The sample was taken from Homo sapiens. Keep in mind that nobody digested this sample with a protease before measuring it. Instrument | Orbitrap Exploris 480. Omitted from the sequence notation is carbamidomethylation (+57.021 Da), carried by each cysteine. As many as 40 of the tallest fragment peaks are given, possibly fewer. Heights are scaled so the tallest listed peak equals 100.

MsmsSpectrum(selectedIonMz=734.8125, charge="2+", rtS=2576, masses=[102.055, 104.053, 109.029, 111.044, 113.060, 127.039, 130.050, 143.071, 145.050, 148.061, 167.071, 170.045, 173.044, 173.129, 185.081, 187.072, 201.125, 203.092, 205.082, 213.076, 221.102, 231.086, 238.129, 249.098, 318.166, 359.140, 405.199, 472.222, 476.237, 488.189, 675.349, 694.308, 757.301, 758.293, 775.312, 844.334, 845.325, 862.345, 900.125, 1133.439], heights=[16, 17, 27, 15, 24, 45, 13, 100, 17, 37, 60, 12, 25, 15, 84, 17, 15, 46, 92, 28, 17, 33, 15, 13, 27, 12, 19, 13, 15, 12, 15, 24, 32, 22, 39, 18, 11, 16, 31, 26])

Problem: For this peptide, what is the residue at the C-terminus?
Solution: It is glutamate (E).

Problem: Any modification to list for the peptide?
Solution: No, none to report.

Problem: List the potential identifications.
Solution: ESEESNVSMASLGE (prob. 99%)

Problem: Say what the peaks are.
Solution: 148.061 y1 | 205.082 y2 | 318.166 y3 | 405.199 y4 | 476.237 y5 | 694.308 y7 | 775.312 b7 | 862.345 b8 | 130.050 y1-H2O | 187.072 y2-H2O | 757.301 b7-H2O | 758.293 b7-NH3 | 844.334 b8-H2O | 845.325 b8-NH3 | 1133.439 b11-H2O | 102.055 a1 | 104.053 immonium M

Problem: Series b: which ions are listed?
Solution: b7 and b8.

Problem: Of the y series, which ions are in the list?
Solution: y1, y2, y3, y4, y5 and y7.